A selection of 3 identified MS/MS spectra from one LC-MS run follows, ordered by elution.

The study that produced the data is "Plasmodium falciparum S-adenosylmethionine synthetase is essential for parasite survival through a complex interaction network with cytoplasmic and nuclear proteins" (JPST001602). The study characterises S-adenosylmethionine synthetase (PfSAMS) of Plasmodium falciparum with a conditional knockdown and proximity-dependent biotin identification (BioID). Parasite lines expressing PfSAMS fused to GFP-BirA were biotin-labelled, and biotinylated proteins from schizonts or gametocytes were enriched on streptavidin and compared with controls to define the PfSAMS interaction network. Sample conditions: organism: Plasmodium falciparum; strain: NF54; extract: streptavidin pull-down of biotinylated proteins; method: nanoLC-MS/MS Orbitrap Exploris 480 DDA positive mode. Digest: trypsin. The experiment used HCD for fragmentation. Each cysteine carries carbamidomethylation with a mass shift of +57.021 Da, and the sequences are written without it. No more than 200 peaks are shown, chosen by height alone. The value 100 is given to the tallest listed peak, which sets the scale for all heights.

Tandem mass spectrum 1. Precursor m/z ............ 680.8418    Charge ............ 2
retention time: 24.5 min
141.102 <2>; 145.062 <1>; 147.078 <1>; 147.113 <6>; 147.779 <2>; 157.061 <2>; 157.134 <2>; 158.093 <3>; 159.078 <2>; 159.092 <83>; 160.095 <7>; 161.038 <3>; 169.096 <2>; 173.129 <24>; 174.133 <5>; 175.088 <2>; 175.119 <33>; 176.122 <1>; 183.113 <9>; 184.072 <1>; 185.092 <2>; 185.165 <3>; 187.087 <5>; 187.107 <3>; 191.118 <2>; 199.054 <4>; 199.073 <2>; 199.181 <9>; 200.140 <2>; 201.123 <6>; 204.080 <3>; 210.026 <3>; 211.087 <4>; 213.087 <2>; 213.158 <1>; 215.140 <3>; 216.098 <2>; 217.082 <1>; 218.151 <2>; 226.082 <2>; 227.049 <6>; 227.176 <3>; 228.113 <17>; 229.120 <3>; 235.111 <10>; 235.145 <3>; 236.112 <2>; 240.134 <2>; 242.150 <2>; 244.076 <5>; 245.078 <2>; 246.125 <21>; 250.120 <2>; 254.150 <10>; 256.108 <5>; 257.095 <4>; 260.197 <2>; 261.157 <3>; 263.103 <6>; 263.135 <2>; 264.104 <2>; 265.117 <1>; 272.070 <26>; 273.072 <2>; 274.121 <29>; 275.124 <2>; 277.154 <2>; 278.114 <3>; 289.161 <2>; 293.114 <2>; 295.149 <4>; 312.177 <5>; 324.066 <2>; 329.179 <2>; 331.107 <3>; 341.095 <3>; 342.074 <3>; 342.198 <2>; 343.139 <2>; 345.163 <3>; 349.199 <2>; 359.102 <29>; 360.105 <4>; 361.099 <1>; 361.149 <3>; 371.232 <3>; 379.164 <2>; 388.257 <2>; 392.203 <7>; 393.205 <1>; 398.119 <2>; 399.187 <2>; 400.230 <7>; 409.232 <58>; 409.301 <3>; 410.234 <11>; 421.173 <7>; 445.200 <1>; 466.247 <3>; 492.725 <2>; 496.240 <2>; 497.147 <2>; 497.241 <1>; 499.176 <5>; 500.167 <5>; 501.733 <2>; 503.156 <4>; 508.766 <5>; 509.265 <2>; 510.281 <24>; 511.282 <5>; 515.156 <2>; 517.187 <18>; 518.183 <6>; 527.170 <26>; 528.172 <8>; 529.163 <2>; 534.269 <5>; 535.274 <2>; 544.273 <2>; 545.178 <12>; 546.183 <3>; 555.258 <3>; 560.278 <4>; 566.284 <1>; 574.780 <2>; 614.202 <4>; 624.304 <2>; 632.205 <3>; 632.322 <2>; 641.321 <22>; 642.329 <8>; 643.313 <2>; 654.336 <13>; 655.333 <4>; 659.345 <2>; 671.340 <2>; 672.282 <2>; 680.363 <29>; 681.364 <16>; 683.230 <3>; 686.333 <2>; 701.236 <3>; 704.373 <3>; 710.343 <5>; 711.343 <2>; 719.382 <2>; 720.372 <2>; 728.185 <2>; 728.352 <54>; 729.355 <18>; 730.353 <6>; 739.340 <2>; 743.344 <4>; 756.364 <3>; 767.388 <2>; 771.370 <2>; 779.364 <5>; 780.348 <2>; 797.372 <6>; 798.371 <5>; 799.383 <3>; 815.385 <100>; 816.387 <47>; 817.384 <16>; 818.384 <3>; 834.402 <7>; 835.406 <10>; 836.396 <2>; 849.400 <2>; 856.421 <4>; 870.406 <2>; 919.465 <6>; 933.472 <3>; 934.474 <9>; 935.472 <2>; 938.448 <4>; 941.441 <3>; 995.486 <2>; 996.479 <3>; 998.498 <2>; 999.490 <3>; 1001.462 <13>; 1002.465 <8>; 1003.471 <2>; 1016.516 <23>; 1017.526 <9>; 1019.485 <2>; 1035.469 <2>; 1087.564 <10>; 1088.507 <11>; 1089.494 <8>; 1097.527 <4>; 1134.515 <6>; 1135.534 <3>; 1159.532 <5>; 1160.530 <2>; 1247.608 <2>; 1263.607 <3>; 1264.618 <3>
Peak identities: y1+ 147.113, a2+ 246.125, b2-H2O+ 256.108, y2+ 261.157, b2+ 274.121, b2+ isotope 275.124, b3+ 345.163, y9++ 508.766, y9++ isotope 509.265, y4+ 534.269, y4+ isotope 535.274, y10++ 544.273, y11++ 624.304, y6+ 704.373, y8+ 919.465, y9-H2O+ 998.498, y9-NH3+ 999.490, y9+ 1016.516, y9+ isotope 1017.526, y10+ 1087.564, y11+ 1247.608
Proposed peptide: LCAPSQGLCLNK (confidence 0.90)
Precursor mass error: +3.8 ppm
Explained intensity: 11%
Bonds covered: 8 of 11
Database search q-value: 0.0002

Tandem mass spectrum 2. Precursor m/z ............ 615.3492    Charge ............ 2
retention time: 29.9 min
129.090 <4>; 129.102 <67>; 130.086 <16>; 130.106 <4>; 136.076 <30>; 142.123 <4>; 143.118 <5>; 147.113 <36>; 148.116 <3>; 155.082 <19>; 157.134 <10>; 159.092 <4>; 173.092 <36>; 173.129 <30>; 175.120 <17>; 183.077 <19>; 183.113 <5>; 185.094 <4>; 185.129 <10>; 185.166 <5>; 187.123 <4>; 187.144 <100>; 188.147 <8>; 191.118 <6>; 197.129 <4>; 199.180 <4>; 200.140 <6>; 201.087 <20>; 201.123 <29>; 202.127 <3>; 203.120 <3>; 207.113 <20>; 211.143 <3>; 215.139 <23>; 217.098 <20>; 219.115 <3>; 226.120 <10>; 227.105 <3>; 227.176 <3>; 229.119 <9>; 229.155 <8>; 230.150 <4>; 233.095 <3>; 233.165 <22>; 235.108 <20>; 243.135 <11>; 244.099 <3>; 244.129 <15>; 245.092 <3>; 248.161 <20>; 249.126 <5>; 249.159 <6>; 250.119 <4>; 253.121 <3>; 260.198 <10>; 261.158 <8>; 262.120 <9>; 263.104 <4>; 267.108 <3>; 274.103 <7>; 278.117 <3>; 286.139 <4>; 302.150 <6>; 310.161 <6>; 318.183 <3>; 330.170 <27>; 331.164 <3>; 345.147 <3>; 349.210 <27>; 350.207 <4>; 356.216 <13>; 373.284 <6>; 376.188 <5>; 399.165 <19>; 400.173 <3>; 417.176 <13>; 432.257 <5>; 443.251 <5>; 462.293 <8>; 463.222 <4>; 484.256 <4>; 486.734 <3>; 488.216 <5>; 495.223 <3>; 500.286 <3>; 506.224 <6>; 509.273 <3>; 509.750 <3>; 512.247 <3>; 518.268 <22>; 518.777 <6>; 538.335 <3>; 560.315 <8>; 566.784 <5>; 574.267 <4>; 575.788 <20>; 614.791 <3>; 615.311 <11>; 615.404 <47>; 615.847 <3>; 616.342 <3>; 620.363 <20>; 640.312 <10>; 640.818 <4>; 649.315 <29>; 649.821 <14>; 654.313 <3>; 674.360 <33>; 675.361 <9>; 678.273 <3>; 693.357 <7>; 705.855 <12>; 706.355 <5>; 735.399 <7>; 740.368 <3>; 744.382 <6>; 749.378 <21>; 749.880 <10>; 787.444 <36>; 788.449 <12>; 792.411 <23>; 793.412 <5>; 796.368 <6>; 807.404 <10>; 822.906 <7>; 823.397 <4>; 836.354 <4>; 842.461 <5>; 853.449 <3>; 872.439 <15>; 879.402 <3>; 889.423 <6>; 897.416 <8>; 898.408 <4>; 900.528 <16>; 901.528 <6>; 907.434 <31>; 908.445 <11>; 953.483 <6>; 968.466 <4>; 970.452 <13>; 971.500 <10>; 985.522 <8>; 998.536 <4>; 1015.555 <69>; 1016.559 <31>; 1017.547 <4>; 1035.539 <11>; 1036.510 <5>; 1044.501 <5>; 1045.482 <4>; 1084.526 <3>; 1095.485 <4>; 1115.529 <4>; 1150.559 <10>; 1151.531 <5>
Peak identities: y1+ 175.120, a2+ 187.144, a2+ isotope 188.147, b2-H2O+ 197.129, b2+ 215.139, b3+ 330.170, y4+ 432.257, b4+ 443.251, y5+ 560.315, y6+ 674.360, y6+ isotope 675.361, y7+ 787.444, y7+ isotope 788.449, y8+ 900.528, y8+ isotope 901.528, y9-NH3+ 998.536, y9+ 1015.555, y9+ isotope 1016.559
Proposed peptide: TIDILNQSGIR (confidence 0.99)
Precursor mass error: +5.1 ppm
Explained intensity: 24%
Bonds covered: 7 of 10
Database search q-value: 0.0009
Probably co-isolated: EAFSLFDKDGDGTITTK/3 at m/z 615.64, with y1+ 147.113, b2+ 201.087, y2+ 248.161, y3+ 349.210, y4+ 462.293, y6+ 620.363, y8+ 792.411, y9+ 907.434, y10+ 1035.539, y11+ 1150.559

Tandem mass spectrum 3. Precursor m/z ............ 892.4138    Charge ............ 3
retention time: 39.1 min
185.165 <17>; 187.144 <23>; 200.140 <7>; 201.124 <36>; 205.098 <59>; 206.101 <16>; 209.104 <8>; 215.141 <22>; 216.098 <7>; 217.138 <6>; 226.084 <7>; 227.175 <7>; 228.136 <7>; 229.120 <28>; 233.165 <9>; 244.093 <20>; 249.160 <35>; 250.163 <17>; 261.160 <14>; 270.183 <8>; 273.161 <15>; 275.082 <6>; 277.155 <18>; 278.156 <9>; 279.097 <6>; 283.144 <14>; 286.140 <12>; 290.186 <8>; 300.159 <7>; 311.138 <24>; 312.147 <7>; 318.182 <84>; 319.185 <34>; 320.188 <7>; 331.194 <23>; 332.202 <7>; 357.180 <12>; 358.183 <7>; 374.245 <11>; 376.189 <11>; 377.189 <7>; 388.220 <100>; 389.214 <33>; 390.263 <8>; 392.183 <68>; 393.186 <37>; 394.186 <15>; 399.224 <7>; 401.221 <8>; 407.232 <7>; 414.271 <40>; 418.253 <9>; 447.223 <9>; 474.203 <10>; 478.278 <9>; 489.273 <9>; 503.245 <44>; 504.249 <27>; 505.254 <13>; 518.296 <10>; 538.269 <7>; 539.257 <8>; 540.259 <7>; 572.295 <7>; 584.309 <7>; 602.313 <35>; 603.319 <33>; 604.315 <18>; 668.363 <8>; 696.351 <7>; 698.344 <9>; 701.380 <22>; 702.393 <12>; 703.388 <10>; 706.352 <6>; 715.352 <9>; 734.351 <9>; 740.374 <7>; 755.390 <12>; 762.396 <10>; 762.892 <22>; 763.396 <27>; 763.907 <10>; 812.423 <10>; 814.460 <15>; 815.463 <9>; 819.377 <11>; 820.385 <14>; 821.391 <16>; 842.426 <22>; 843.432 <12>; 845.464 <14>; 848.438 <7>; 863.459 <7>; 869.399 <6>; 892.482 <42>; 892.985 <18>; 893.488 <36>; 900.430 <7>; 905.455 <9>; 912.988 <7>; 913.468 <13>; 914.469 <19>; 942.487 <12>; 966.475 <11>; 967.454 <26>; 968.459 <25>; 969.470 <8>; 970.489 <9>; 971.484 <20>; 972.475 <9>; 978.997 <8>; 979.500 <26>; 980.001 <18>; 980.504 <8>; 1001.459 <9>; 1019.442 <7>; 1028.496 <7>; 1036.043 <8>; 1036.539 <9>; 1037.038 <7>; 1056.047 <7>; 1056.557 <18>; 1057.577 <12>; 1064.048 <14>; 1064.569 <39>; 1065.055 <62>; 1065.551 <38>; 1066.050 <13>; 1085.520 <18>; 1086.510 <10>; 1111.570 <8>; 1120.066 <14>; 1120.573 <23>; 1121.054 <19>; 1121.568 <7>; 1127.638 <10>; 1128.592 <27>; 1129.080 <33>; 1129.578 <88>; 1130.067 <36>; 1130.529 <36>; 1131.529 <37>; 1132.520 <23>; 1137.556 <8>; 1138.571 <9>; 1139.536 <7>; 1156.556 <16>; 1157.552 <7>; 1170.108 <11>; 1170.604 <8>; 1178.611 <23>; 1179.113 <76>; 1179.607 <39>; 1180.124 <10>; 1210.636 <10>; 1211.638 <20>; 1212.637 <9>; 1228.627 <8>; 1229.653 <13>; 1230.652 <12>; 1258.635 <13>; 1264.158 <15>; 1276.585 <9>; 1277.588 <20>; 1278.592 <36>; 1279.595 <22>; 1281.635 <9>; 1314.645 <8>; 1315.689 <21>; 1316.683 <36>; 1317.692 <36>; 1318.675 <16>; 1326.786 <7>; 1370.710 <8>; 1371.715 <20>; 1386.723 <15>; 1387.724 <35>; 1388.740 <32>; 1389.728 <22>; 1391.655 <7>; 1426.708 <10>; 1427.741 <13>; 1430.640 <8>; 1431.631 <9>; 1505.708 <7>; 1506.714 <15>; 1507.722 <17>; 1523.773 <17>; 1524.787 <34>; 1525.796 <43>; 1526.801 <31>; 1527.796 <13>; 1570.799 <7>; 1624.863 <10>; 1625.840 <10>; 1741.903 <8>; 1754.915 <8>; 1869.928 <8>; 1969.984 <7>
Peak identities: b2+ 201.124, y6+ 668.363, y7+ 755.390, y15-NH3++ 820.385, y8+ 842.426, y8+ isotope 843.432, y9+ 971.484, b9+ 1019.442, y10+ 1085.520, y11-NH3+ 1139.536, y11+ 1156.556, y11+ isotope 1157.552, y13+ 1430.640
Proposed peptide: SISECLAEEIINCANESSSSYAIK (confidence 0.90)
Precursor mass error: +3.5 ppm
Explained intensity: 5%
Bonds covered: 9 of 23
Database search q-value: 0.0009
Probably co-isolated: FGIVEGLMTTVHASTANQLVVDGPSK/3 at m/z 891.13, with b2+ 205.098, b3+ 318.182, y4+ 388.220, y5+ 503.245, y6+ 602.313, b6+ 603.319, y13+ 1315.689, y14+ 1386.723